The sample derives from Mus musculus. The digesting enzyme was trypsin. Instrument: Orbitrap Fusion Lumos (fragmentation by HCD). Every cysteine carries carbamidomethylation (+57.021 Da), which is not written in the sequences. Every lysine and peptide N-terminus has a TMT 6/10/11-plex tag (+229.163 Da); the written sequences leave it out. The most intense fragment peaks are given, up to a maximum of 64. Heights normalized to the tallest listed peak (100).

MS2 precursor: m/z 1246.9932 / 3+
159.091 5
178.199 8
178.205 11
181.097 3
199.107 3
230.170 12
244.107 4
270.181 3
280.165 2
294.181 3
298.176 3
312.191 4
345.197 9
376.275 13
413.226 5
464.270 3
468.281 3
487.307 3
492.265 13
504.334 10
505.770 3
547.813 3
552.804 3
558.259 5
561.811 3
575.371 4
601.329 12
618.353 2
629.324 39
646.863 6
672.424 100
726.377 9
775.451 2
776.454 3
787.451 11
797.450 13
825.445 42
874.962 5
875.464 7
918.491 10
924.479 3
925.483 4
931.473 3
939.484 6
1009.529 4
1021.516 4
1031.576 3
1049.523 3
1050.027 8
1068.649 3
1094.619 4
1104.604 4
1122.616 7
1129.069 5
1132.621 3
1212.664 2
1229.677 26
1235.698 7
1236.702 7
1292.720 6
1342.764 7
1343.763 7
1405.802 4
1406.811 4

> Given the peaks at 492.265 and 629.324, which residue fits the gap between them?
The residue mass of histidine (H) is 137.059, which matches the gap of 137.059.

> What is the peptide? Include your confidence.
  DFHPVPSIIGINNDEYGWILPTIMDPAQK | near certain, 99%

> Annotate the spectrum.
159.091 is W immonium; 181.097 is internal PT-H2O; 199.107 is internal PT; 230.170 is whole tag; 244.107 is internal GW; 280.165 is internal PSI-H2O; 294.181 is internal PVP; 298.176 is internal PSI; 312.191 is internal LPT; 345.197 is b1; 376.275 is y1; 413.226 is b5++; 464.270 is a2; 468.281 is internal PSIIG; 487.307 is y2-NH3; 492.265 is b2; 504.334 is y2; 552.804 is b8-H2O++; 558.259 is internal PTIMD; 561.811 is b8++; 575.371 is y3; 601.329 is a3; 618.353 is b9++; 629.324 is b3; 646.863 is b10++; 672.424 is y4; 726.377 is b4; 787.451 is y5; 797.450 is a5; 825.445 is b5; 874.962 is b14++; 875.464 is b14++ 13C; 918.491 is y6; 939.484 is b15++; 1009.529 is b7; 1031.576 is y7; 1049.523 is b17++; 1050.027 is b17++ 13C; 1094.619 is a8; 1104.604 is b8-H2O; 1122.616 is b8; 1132.621 is y8; 1229.677 is y9; 1235.698 is b9; 1236.702 is b9 13C; 1292.720 is b10; 1342.764 is y10; 1343.763 is y10 13C; 1405.802 is b11; 1406.811 is b11 13C

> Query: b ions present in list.
b1, b2, b3, b4, b5, b7, b8, b9, b10, b11, b14, b15 and b17.

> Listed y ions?
y1, y2, y3, y4, y5, y6, y7, y8, y9 and y10.

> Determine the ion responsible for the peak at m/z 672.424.
You are looking at y4 at m/z 672.424, which corresponds to the last 4 residues (PAQK), charge 1+.